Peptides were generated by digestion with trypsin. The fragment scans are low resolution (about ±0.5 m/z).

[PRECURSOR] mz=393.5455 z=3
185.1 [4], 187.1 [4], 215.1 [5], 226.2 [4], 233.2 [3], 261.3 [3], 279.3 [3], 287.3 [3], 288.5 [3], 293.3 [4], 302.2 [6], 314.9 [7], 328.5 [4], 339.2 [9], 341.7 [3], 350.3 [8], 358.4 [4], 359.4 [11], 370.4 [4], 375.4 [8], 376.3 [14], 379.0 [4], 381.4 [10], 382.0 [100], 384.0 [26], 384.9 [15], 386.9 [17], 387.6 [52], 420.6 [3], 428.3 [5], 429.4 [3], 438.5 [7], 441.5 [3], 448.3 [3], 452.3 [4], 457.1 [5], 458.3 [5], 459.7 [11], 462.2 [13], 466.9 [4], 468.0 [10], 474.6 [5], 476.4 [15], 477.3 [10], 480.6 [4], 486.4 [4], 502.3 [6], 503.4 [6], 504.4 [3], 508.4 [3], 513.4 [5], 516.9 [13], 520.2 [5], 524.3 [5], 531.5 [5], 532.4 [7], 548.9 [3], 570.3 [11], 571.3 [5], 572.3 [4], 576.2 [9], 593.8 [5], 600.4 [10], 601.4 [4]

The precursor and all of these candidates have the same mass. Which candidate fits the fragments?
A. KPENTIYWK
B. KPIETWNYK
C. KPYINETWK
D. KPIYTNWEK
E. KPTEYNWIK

D, that is, KPIYTNWEK.

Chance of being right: 0.98
Peak assignments: 462.2 y3, 576.2 y4, 226.2 b2, 502.3 b4, 359.4 b6 2+, 350.3 b6-H2O 2+, 339.2 b3 or y5 2+, 516.9 b8 2+ or y8-H2O 2+, 387.6 p-H2O 3+